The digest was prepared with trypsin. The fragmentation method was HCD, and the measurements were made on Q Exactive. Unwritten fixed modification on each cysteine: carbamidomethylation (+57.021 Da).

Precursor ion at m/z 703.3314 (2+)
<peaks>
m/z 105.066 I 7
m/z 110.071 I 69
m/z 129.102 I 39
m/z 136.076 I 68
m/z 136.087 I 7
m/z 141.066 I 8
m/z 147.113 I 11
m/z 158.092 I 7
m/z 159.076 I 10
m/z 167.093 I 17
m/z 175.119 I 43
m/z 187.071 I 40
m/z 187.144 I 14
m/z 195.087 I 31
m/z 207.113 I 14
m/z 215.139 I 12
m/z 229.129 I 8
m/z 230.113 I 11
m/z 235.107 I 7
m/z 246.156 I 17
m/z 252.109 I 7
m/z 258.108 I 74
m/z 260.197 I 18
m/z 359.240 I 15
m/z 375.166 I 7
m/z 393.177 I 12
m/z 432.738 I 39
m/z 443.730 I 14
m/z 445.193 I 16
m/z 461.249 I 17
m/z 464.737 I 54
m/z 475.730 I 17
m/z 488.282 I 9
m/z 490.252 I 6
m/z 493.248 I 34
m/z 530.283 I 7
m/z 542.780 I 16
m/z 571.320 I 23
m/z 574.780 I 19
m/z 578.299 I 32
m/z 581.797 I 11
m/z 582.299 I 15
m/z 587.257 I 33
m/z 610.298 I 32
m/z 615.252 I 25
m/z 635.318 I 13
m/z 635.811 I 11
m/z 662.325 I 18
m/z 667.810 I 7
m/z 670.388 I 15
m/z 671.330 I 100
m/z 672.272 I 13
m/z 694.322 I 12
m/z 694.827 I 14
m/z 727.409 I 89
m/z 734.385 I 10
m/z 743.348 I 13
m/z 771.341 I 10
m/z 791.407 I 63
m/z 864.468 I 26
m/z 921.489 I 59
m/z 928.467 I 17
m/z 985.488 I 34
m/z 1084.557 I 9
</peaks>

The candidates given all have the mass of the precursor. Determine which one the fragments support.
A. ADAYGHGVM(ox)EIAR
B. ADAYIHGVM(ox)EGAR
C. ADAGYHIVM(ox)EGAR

The answer is ADAYGHGVM(ox)EIAR, option A. b and y ions matched in the spectrum: 19 for A, 9 for B and 11 for C.

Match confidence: very high
Ion assignments: 175.119 -> y1, 246.156 -> y2, 359.240 -> y3, 488.282 -> y4, 635.318 -> y5, 734.385 -> y6, 791.407 -> y7, 928.467 -> y8, 464.737 -> y8²⁺, 985.488 -> y9, 493.248 -> y9²⁺, 574.780 -> y10²⁺, 610.298 -> y11²⁺, 667.810 -> y12²⁺, 187.071 -> b2, 258.108 -> b3, 615.252 -> b6, 672.272 -> b7, 771.341 -> b8, 158.092 -> y1-NH3, 229.129 -> y2-NH3, 571.320 -> y5-CH4SO, 670.388 -> y6-CH4SO, 727.409 -> y7-CH4SO, 864.468 -> y8-CH4SO, 432.738 -> y8-CH4SO²⁺, 921.489 -> y9-CH4SO, 461.249 -> y9-CH4SO²⁺, 1084.557 -> y10-CH4SO, 542.780 -> y10-CH4SO²⁺, 578.299 -> y11-CH4SO²⁺, 635.811 -> y12-CH4SO²⁺, 159.076 -> a2, 230.113 -> a3, 587.257 -> a6, 743.348 -> a8, 671.330 -> prec-CH4SO²⁺, 694.322 -> prec-H2O²⁺, 167.093 -> int. GH-CO, 195.087 -> int. GH, 207.113 -> int. AY-CO, 235.107 -> int. AY, 252.109 -> int. GHG, 110.071 -> imm H, 136.076 -> imm Y, 694.827 -> prec-H2O²⁺ 13C